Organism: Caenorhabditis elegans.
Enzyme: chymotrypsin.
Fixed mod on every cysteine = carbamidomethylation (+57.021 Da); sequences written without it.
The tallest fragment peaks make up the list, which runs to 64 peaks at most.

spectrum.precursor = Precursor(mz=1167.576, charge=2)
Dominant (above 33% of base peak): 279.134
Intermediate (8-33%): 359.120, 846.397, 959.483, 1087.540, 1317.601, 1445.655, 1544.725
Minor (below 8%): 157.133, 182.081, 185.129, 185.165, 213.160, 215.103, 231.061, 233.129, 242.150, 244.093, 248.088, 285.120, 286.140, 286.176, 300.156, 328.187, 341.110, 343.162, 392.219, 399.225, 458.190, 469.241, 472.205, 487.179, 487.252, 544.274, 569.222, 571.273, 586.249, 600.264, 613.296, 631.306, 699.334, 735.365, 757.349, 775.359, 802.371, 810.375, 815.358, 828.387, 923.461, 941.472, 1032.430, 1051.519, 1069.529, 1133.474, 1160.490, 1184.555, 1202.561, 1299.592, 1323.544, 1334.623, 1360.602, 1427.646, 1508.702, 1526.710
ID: ALTGGSGSSQLQDDQVLVDALPY, 99%
Mods: none | Bonds covered: 15 of 22 | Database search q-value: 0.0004 | Source protein: Pre-mRNA-splicing factor SPF27 (bcas-2, Q22417) | Organism: Caenorhabditis elegans | Neutral mass: 2333.137 Da | Order taken from the database: A1-L2, G4-S6, S9-Q10, L17-A20
Interpreted peaks: 157.133 a(2); 182.081 y(1); 185.129 b(2); 185.165 int(VL-CO); 213.160 int(VL); 215.103 int(VD); 231.061 int(DD); 242.150 int(QL); 244.093 int(QD); 279.134 y(2); 286.140 int(VDA); 286.176 b(3); 300.156 int(DAL); 328.187 int(LVD); 343.162 int(DQV); 359.120 int(QDD); 392.219 y(3); 399.225 int(LVDA); 458.190 int(DDQV); 469.241 b(6)-H2O; 472.205 int(LQDD); 487.179 int(QDDQ); 487.252 b(6); 544.274 b(7); 613.296 b(8)-H2O; 631.306 b(8); 828.387 b(10)-H2O; 846.397 b(10); 941.472 b(11)-H2O; 959.483 b(11); 1069.529 b(12)-H2O; 1087.540 b(12); 1184.555 b(13)-H2O; 1202.561 b(13); 1299.592 b(14)-H2O; 1317.601 b(14); 1427.646 b(15)-H2O; 1445.655 b(15); 1526.710 b(16)-H2O; 1544.725 b(16)